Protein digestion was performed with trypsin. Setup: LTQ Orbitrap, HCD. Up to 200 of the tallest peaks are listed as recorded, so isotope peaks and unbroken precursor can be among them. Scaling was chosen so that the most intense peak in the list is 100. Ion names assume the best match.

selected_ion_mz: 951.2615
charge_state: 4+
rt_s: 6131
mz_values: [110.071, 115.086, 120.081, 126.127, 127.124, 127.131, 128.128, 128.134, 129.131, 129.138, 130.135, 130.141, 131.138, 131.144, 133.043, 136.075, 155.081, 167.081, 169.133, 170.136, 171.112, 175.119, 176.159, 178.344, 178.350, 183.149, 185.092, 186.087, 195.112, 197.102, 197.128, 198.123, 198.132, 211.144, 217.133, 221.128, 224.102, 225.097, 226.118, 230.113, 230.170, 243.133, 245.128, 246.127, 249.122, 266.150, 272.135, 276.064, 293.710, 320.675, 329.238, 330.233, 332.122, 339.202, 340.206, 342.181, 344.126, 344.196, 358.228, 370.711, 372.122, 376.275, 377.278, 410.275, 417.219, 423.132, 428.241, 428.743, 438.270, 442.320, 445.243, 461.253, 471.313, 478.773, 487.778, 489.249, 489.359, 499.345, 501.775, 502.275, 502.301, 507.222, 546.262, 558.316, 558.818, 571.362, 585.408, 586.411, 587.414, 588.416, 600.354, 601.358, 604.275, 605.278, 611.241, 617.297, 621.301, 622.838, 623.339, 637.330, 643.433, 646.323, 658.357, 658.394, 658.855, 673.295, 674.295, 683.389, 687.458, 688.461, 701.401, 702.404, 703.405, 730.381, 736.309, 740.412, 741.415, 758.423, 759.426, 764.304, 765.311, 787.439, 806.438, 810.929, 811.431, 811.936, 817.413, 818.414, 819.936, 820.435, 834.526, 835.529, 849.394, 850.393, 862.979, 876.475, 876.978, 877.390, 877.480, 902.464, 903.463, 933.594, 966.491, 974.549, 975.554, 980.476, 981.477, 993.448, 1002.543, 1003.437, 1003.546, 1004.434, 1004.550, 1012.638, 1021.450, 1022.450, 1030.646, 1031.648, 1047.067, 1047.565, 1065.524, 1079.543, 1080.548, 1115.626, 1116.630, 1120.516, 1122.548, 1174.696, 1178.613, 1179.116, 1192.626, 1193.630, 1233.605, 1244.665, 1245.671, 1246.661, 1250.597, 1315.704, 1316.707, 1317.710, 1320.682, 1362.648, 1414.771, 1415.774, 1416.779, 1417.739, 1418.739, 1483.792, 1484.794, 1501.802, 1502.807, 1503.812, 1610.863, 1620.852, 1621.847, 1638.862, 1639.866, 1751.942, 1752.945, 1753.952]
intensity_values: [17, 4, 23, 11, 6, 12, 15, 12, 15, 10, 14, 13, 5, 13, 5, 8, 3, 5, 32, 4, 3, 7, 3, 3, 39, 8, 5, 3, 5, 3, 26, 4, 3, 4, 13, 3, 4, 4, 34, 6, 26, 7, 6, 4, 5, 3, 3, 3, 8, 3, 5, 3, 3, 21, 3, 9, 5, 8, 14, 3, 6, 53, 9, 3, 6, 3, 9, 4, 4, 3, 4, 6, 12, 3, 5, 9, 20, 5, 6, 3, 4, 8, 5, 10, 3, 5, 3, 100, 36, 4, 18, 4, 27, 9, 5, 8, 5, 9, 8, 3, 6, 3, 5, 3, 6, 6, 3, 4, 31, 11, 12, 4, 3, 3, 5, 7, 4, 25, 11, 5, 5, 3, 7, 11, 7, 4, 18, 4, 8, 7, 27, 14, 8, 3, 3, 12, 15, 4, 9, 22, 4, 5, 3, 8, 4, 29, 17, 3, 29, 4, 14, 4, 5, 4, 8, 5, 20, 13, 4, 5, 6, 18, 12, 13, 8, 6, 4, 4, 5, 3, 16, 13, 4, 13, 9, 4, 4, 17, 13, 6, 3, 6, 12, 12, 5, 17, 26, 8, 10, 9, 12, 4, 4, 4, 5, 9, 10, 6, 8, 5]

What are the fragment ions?
y1 +K[+229.1629]: 376.275
y2 +I: 489.359
y3 +P: 586.411
y3++: 293.710
y4 +T: 687.458
y5 +F: 834.526
y6 +V: 933.594
y7 +P: 1030.646
y9 +GS: 1174.696
b1 +[+229.1629]-Q: 358.228
b2 +I: 471.313
b3 +E: 600.354
b4 +T: 701.401
b5 +G: 758.423
b7 +PF: 1002.543
b8 +L: 1115.626
b9 +E: 1244.665
b10 +A: 1315.704
b11 +V: 1414.771
b12 +S: 1501.802
b13 +H: 1638.862
b13++: 819.936
b14 +L: 1751.942
b14++: 876.475
b17++ +PPF: 1047.067
y7-H2O: 1012.638
b4-H2O: 683.389
b5-H2O: 740.412
b12-H2O: 1483.792
b13-H2O: 1620.852
b13-NH3: 1621.847
b13-H2O++: 810.929
a1: 330.233
a7: 974.549
a13: 1610.863
internal GP: 155.081
internal SP-H2O: 167.081
internal PV-CO: 169.133
internal AV: 171.112
internal LP-CO: 183.149
internal SP: 185.092
internal PP: 195.112
internal SH-CO: 197.102
internal PV: 197.128
internal LP: 211.144
internal PF-CO: 217.133
internal FT-CO: 221.128
internal SH: 225.097
internal IE: 243.133
internal PF: 245.128
internal FT: 249.122
internal DC[+57.0215]: 276.064
internal PPF: 342.181
internal PVF: 344.196
internal FDC[+57.0215]: 423.132
internal PVFT: 445.243
internal PPFF: 489.249
internal PFFD: 507.222
internal PPFFD: 604.275
internal PPFFDC[+57.0215]: 764.304
Imm-H: 110.071
Imm-F: 120.081
Imm-C(cam): 133.043
intact tag: 230.170
reporter ion: 126.127
reporter ion: 127.124
reporter ion: 127.131
reporter ion: 128.128
reporter ion: 128.134
reporter ion: 129.131
reporter ion: 129.138
reporter ion: 130.135
reporter ion: 130.141
reporter ion: 131.138
reporter ion: 131.144
internal PV-CO isotope: 170.136
internal PV isotope: 198.132
y1 isotope: 377.278
y3 isotope: 587.414
y3 2nd isotope: 588.416
b3 isotope: 601.358
internal PPFFD isotope: 605.278
y4 isotope: 688.461
b4 isotope: 702.404
b4 2nd isotope: 703.405
b5-H2O isotope: 741.415
b5 isotope: 759.426
internal PPFFDC[+57.0215] isotope: 765.311
b13-H2O++ isotope: 811.431
b13-H2O++ 2nd isotope: 811.936
b13++ isotope: 820.435
y5 isotope: 835.529
b14++ isotope: 876.978
b14++ 2nd isotope: 877.480
a7 isotope: 975.554
b7 isotope: 1003.546
b7 2nd isotope: 1004.550
y7 isotope: 1031.648
b17++ isotope: 1047.565
b8 isotope: 1116.630
b9 isotope: 1245.671
b10 isotope: 1316.707
b10 2nd isotope: 1317.710
b11 isotope: 1415.774
b11 2nd isotope: 1416.779
b12-H2O isotope: 1484.794
b12 isotope: 1502.807
b12 2nd isotope: 1503.812
b13 isotope: 1639.866
b14 isotope: 1752.945
b14 2nd isotope: 1753.952

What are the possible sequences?
[+229.1629]-QIETGPFLEAVSHLPPFFDC[+57.0215]LGSPVFTPIK[+229.1629]
Assignment confidence: confident, 99%
Other possibilities: none close